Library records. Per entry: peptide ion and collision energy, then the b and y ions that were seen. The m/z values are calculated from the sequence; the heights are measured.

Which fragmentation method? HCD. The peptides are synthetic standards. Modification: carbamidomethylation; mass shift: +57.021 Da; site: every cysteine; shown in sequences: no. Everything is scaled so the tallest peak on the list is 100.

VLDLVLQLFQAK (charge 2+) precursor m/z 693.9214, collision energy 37
147.113 16 y1
213.160 35 b2
218.150 18 y2
328.187 100 b3
346.208 13 y3
441.271 29 b4
493.277 27 y4
606.361 22 y5
734.420 20 y6
847.504 24 y7
946.572 11 y8
1174.683 5 y10

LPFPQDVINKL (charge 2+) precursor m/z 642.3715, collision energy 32
132.102 3 y1
211.144 55 b2
260.197 20 y2
358.213 20 b3
374.240 17 y3
463.769 48 y8++
487.324 8 y4
537.303 16 y9++
576.824 2 b10++
583.324 3 b5
585.830 33 y10++
698.351 14 b6
701.419 7 y6
797.419 32 b7
829.478 6 y7
910.503 27 b8
926.531 100 y8
1024.546 15 b9
1073.599 29 y9
1152.641 2 b10
1170.652 9 y10

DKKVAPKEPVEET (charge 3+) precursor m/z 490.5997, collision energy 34
120.066 100 y1
244.129 15 b2
249.108 5 y2
271.668 2 b5++
372.224 8 b3
384.242 5 b7++
416.208 2 y7++
448.764 11 b8++
464.735 3 y8++
471.293 15 b4
477.219 5 y4
497.290 11 b9++
542.330 23 b5
546.824 18 b10++
611.346 16 b11++
639.382 2 b6
675.867 5 b12++
896.520 5 b8

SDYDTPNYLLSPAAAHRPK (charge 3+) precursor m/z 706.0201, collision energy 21
203.066 18 b2
244.166 1 y2
304.685 1 y5++
340.204 1 y6++
366.130 9 b3
400.267 1 y3
424.248 2 y8++
467.764 3 y9++
481.157 10 b4
524.307 2 y10++
537.326 1 y4
580.849 3 y11++
582.204 20 b5
608.363 1 y5
662.380 2 y12++
679.257 1 b6
679.400 1 y6
719.402 3 y13++
750.437 1 y7
767.928 100 y14++
793.300 1 b7
818.452 34 y15++
847.490 2 y8
875.965 40 y16++
934.522 2 y9
956.363 1 b8
957.497 23 y17++
1015.010 1 y18++
1047.606 1 y10
1069.447 1 b9
1182.531 1 b10

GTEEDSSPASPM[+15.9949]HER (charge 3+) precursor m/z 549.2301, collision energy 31
159.076 23 b2
175.119 6 y1
288.119 4 b3
304.162 4 y2
343.158 22 y5++
386.674 10 y6++
417.162 4 b4
422.193 3 y7++
441.220 5 y3
470.719 100 y8++
514.235 28 y9++
557.751 25 y10++
588.256 4 y4
615.264 39 y11++
679.786 36 y12++
685.309 31 y5
744.307 21 y13++
772.341 17 y6
843.378 7 y7
940.431 27 y8
1027.463 3 y9
1114.495 2 y10

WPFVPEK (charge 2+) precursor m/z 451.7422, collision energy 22
147.113 6 y1
276.155 1 y2
284.139 9 b2
310.176 1 y5++
358.703 35 y6++
373.208 33 y3
431.208 1 b3
472.277 27 y4
530.276 4 b4
619.345 27 y5
716.398 100 y6
756.372 5 b6

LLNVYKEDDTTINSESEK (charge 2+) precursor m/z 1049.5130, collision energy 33
147.113 9 y1
227.175 28 b2
276.155 3 y2
341.218 100 b3
363.187 31 y3
440.287 35 b4
492.230 5 y4
579.262 27 y5
603.350 6 b5
693.305 45 y6
748.342 12 y13++
806.389 17 y7
829.873 11 y14++
860.488 5 b7
879.407 5 y15++
907.437 12 y8
936.429 18 y16++
975.515 5 b8
1008.484 27 y9
1090.542 9 b9
1123.511 13 y10
1238.538 23 y11
1367.581 37 y12
1495.676 28 y13
1658.739 16 y14

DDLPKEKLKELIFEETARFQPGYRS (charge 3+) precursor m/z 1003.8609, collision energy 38
231.061 43 b2
344.145 21 b3
482.236 24 y4
579.289 39 y5
656.326 28 y11++
698.336 24 b6
850.923 40 y14++
854.416 34 y7
907.465 57 y15++
971.987 84 y16++
1036.034 100 y17++
1092.576 99 y18++
1156.624 96 y19++
1221.145 57 y20++
1264.673 21 b21++
1285.192 27 y21++
1333.719 33 y22++

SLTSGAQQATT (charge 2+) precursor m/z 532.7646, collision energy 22
120.066 10 y1
201.123 100 b2
221.113 16 y2
302.171 51 b3
389.203 7 b4
645.320 6 b7
676.326 6 y7
763.358 6 y8
844.416 10 b9
864.406 17 y9